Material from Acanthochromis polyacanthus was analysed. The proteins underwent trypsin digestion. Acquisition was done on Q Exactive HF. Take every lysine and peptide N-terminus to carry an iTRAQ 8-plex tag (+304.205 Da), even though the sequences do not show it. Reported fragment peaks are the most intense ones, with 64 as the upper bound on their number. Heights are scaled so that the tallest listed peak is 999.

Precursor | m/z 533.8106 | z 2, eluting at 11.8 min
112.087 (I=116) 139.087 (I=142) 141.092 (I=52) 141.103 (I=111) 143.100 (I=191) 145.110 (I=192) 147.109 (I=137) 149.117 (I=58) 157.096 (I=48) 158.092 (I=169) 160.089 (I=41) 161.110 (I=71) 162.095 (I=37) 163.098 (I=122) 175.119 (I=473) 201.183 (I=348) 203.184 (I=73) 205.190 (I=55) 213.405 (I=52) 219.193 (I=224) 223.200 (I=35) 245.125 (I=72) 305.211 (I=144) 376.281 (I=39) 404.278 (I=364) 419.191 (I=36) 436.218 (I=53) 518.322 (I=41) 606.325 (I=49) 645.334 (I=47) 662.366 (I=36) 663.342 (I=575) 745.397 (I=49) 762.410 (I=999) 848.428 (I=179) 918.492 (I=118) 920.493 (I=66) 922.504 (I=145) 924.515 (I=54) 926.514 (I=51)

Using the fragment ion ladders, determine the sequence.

With m/z 533.8106 and charge 2+, the precursor has a neutral mass of 1065.607 Da.

Starting from water plus a proton (19.018), the y series reads from the C-terminus:
y1 175.119: +156.101 = R
y? 436.218: +261.099 = a gap that could be F + N
y? 606.325: +170.107 = a gap that could be A + V, or G + L/I
y? 663.342: +57.017 = G
Interval from the last y ion to the full peptide (MH+): 403.27 = V with the terminal +304.21

b series, reading in from the N-terminus, initial value a proton (1.007):
b1 404.278: +403.271 = V with the terminal +304.21
b? 518.322: +114.044 = a mass that would fit N, or G + G

From b 518.322, y 606.325 and the neutral mass: 57.03 = G
From b 518.322, y 436.218 and the neutral mass: 113.08 = L/I

What the steps support is VGGL{261.099}R; they leave the rest open. L stands for leucine or isoleucine, which have the same mass.

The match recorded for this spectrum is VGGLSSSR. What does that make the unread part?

Gap 261.099 -> SSS (261.096)
Its calculated mass is 1065.609 Da, and the precursor gives 1065.607.

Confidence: very strong
Ion assignments:
112.087	R-NH3 immonium
158.092	y1-NH3
175.119	y1
245.125	y2-NH3
305.211	tag ion
376.281	a1
404.278	b1
419.191	y4-NH3
436.218	y4
518.322	b3
606.325	y6
645.334	y7-H2O
663.342	y7